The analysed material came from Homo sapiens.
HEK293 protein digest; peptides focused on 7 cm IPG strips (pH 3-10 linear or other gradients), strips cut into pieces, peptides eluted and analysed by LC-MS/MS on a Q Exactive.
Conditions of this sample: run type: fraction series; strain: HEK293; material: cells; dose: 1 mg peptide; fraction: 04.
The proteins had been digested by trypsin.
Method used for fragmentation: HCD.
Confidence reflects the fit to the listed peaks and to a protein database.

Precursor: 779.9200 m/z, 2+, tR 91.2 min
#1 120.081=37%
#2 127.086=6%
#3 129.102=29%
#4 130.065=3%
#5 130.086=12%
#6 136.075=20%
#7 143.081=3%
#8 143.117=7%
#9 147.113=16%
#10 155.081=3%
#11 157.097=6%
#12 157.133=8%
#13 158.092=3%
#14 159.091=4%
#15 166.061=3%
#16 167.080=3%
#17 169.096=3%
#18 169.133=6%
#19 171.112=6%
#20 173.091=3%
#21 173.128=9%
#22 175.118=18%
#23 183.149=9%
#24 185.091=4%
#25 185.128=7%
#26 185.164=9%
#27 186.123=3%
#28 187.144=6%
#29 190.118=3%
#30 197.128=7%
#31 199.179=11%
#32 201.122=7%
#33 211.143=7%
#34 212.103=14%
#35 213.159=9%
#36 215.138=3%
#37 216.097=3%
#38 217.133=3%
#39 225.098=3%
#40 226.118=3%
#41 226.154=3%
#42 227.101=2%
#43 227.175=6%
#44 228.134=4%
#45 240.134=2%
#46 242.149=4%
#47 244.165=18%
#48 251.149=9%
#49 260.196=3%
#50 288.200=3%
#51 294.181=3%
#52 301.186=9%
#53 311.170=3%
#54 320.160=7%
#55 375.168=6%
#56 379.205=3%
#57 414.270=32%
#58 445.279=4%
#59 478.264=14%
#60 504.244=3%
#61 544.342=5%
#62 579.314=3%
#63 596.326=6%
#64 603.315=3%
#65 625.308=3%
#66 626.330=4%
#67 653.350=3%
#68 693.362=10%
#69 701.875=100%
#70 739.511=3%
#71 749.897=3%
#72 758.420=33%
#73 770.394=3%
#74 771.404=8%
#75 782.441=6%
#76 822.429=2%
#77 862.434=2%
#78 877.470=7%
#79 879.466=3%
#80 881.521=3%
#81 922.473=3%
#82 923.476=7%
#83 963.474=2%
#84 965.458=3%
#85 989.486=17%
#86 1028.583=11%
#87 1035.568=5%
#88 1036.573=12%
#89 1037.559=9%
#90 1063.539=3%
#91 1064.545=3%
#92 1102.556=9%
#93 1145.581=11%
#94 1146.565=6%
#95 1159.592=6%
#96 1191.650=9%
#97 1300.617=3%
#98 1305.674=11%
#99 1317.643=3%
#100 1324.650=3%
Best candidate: (+43.01)-LPNYFVRPDLGPK
Conf.: confident
Mods: carbamylation on the N-terminus; Molecular formula: C73H111N19O19; Calculated monoisotopic mass: 1557.8304 Da; Bonds covered: 10 of 12; Source protein: Lysine-specific demethylase 3A (KDM3A, Q9Y4C1); Location: 1087-1099; Precursor neutral mass: 1557.825 Da; Order taken from the database: R7-D9
Explained peaks:
m/z 147.113: y(1)
m/z 244.165: y(2)
m/z 301.186: y(3)
m/z 414.270: y(4)
m/z 782.441: y(7)
m/z 881.521: y(8)
m/z 1028.583: y(9)
m/z 1191.650: y(10)
m/z 596.326: y(10)²⁺
m/z 653.350: y(11)²⁺
m/z 701.875: y(12)²⁺
m/z 157.097: b(1)
m/z 1145.581: b(9)
m/z 130.086: y(1)-NH3
m/z 693.362: y(12)-NH3²⁺
m/z 129.102: a(1)
m/z 226.154: a(2)
m/z 771.404: precursor-NH3²⁺
m/z 127.086: int. GP-CO
m/z 143.117: int. LG-CO
m/z 155.081: int. GP
m/z 171.112: int. LG
m/z 212.103: int. PN
m/z 375.168: int. PNY
m/z 120.081: F immonium
m/z 136.075: Y immonium